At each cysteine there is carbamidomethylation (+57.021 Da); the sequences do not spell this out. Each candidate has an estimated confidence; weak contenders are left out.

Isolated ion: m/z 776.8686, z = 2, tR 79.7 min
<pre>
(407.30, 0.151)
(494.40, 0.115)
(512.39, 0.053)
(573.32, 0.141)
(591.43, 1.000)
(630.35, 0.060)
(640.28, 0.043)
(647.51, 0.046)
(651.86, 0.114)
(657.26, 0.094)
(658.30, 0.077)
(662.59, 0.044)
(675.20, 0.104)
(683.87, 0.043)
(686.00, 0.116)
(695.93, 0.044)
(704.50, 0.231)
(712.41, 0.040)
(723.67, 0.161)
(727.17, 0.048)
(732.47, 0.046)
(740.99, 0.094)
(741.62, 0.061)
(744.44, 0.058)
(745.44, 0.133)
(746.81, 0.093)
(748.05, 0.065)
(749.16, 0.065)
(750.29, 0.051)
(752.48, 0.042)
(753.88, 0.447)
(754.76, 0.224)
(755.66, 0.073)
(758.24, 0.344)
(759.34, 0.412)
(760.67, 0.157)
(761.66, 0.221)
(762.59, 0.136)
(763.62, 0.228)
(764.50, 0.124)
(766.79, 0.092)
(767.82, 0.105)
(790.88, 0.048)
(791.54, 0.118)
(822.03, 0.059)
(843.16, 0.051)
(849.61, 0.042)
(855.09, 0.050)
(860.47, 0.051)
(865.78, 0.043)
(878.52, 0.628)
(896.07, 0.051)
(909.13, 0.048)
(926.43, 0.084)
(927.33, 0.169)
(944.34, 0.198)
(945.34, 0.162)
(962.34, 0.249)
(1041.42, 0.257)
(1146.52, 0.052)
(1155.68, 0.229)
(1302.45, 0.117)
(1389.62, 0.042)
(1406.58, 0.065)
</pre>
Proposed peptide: YSFNYSSLPSPYK, probability 99%
Mods: none; Formula: C74H101N15O22; Calculated mass: 1551.7246 Da; Intensity explained: 38%; Protein's organism: Saccharomyces cerevisiae; Neutral mass: 1551.723 Da; Order not shown by the fragments: Y1-S2, P11-Y12
Annotated peaks:
* 407.30 = y3
* 494.40 = y4
* 512.39 = b4
* 573.32 = y5-H2O
* 591.43 = y5
* 651.86 = y11²⁺
* 657.26 = b5-H2O
* 704.50 = y6
* 744.44 = b6-H2O
* 745.44 = b6-NH3
* 767.82 = prec-H2O²⁺
* 791.54 = y7
* 860.47 = y8-H2O
* 878.52 = y8
* 1146.52 = b10
* 1155.68 = y10
* 1406.58 = b12

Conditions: Sample organism: Saccharomyces cerevisiae. Recorded for this sample: material: mother cells; treatment: alpha-factor synchronization; time: one cell cycle after G1 release; fraction: fraction 21. Proteolysis was carried out with trypsin. The mass spectrometer used for acquisition was LTQ Orbitrap. Fragment tolerance: 0.5 m/z.